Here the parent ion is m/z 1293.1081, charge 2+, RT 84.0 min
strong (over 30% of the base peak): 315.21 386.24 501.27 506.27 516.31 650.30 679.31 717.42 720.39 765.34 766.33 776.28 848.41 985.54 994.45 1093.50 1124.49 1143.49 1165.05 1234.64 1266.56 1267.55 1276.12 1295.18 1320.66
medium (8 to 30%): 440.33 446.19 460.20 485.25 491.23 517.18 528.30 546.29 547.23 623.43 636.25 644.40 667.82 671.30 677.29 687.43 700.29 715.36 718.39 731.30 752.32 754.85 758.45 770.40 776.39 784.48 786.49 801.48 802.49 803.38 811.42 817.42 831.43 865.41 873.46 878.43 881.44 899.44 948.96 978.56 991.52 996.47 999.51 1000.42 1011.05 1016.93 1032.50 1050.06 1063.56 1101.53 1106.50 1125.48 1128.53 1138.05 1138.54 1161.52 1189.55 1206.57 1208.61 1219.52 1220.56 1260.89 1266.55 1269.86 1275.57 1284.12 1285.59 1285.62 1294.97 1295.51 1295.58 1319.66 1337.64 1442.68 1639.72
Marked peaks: 650.30 = y6; 765.34 = y7; 1266.55 = y11; 386.24 = b4; 501.27 = b5; 848.41 = b8; 1093.50 = b10; 1206.57 = b11; 1319.66 = b12; 1161.52 = y10-H2O; 803.38 = y14-H2O^2; 1189.55 = b11-NH3; 1284.12 = prec-H2O^2; 1320.66 = b12 M+1
Candidate peptides:
1) AVSKDEFANMLISWDIDESSAEK | probable
Mods: none; Elemental formula: C112H173N27O41S; Cleavages seen: 8 of 22; Order not fixed by the main ion series: A1-K4, E6-A8, N9-M10, S13-I16, E18-K23

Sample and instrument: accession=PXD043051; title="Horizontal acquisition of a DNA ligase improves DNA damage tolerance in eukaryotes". The material is from Adineta vaga. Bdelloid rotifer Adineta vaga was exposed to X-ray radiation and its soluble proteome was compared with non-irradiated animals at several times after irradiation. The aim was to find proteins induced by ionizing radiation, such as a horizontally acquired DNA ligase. Experimental condition: material: whole animal soluble protein extract. The proteins had been digested by trypsin. The data come from timsTOF Pro.